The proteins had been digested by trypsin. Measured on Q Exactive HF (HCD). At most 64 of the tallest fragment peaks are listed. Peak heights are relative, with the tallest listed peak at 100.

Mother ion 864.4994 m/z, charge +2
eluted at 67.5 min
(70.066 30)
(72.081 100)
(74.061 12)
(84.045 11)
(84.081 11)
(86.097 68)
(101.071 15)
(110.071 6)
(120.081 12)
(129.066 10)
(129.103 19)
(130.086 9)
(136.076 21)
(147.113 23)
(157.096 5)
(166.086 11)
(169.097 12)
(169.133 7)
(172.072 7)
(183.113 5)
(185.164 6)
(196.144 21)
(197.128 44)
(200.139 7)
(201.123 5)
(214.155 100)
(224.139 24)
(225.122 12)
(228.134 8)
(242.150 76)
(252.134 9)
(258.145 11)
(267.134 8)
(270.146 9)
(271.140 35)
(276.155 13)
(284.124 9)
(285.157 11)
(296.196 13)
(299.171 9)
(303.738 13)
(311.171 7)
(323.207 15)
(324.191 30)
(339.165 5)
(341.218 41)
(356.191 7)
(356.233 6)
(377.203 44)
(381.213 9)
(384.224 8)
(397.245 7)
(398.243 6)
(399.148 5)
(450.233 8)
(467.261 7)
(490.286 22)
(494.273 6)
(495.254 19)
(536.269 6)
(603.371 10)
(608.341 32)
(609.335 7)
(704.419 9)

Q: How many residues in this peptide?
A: Its length is 16 residues.

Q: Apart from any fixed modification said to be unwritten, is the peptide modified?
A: No modifications to list.

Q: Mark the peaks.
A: 147.113 = y1, 276.155 = y2, 377.203 = y3, 490.286 = y4, 603.371 = y5, 704.419 = y6, 242.150 = b2, 341.218 = b3, 398.243 = b4, 129.103 = y1-H2O, 130.086 = y1-NH3, 258.145 = y2-H2O, 224.139 = b2-H2O, 225.122 = b2-NH3, 323.207 = b3-H2O, 324.191 = b3-NH3, 381.213 = b4-NH3, 494.273 = b5-H2O, 495.254 = b5-NH3, 608.341 = b6-NH3, 101.071 = a1, 214.155 = a2, 157.096 = internal VG, 172.072 = internal GN, 183.113 = internal SL-H2O, 200.139 = internal NL-CO, 201.123 = internal SL, 228.134 = internal NL, 271.140 = internal VGN, 285.157 = internal GNL, 299.171 = internal NLA, 356.191 = internal GNLA, 384.224 = internal LVGN, 72.081 = imm. V, 74.061 = imm. T, 84.045 = imm. E-H2O, 84.081 = imm. K-NH3, 86.097 = imm. L/I

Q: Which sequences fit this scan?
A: QLVGNLAQSLTLLTEK
Chance of being right: 99%
Other possibilities: n/a

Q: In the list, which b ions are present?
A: b2, b3 and b4.

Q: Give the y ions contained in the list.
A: y1, y2, y3, y4, y5 and y6.

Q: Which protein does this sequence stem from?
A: Acetolactate synthase large subunit or other thiamine pyrophosphate-requiring enzyme (IlvB) (R53137_KAKDMLNK_00049, A0ABM9MLC6), residues 318 to 333; it is shared, with other genes numbering 1.